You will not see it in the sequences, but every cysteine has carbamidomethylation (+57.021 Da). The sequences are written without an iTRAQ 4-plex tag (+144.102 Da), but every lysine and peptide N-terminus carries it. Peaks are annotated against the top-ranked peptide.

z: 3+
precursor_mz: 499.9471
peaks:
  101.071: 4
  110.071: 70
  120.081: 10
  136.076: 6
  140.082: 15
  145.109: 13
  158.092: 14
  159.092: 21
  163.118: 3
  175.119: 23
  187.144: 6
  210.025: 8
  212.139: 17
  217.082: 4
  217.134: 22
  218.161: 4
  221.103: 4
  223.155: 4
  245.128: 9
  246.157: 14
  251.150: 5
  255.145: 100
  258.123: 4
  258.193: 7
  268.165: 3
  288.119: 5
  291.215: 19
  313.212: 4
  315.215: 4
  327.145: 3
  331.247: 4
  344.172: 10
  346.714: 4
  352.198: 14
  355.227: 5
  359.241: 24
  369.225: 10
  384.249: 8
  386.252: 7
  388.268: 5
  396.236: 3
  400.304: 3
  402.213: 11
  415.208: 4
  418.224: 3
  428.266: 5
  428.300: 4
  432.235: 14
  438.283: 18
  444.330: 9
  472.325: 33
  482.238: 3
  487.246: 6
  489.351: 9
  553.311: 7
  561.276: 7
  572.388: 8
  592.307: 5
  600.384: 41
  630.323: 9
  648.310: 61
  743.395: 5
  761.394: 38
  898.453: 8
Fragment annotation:
* 175.119 = y(1) +R
* 432.235 = y(3) +AW
* 561.276 = y(4) +E
* 648.310 = y(5) +S
* 761.394 = y(6) +L
* 898.453 = y(7) +H
* 246.157 = b(1) +T
* 359.241 = b(2) +I
* 472.325 = b(3) +L
* 600.384 = b(4) +Q
* 369.225 = b(5)++ +H
* 158.092 = y(1)-NH3
* 344.172 = y(2)-NH3
* 415.208 = y(3)-NH3
* 218.161 = a(1)
* 331.247 = a(2)
* 444.330 = a(3)
* 572.388 = a(4)
* 217.082 = SE internal
* 223.155 = HL-CO internal
* 251.150 = HL internal
* 258.123 = AW internal
* 288.119 = SEA internal
* 101.071 = Q immonium
* 110.071 = H immonium
* 159.092 = W immonium
* 145.109 = intact tag
Best hit: TILQHLSEAWR (confident, 99%)
Modifications: only the fixed ones | Formula: C65[13C]3H108N19[15N]O18 | Error: -1.8 ppm | Intensity explained: 55% | Cleavages seen: 9 of 10 | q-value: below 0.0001 | Source protein: Pre-mRNA-processing-splicing factor 8 (Prpf8, Q99PV0) | Organism: Mus musculus | Neutral mass: 1496.819 Da | Order not shown by the fragments: A9-W10

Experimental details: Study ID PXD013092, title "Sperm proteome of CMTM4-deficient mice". Sample organism: Mus musculus. Sample conditions: material: sperm; itraq mix: Cmtm4 knockout and wild type. The digesting enzyme was trypsin. Mass spectrometer: Q Exactive.